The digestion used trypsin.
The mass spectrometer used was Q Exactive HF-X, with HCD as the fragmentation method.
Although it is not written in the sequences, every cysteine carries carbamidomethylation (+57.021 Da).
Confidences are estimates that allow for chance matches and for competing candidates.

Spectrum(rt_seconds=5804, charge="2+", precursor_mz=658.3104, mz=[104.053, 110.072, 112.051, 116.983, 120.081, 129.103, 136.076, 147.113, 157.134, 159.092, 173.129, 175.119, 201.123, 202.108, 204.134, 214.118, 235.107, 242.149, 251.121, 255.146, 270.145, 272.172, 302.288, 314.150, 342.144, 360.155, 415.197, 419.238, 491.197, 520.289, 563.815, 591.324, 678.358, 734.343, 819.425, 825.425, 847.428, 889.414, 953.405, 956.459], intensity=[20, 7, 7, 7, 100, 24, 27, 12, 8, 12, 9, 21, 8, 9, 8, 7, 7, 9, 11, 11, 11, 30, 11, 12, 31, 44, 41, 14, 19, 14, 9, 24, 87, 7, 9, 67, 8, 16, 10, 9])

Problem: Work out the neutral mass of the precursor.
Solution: A neutral mass of 1314.606 Da follows from (m/z − 1.00728) × 2.

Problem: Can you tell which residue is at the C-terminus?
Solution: Arginine, i.e. R.

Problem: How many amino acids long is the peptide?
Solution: Its length is 11 residues.

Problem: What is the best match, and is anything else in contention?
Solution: (-17.03)-QTFMFSATFPR
Confidence in the match: 99%

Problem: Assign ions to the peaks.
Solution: y1 = 175.119 | y2 = 272.172 | y3 = 419.238 | y4 = 520.289 | y5 = 591.324 | y6 = 678.358 | y7 = 825.425 | y8 = 956.459 | b3 = 360.155 | b4 = 491.197 | y2-NH3 = 255.146 | b3-H2O = 342.144 | internal FS = 235.107 | imm. M = 104.053 | imm. F = 120.081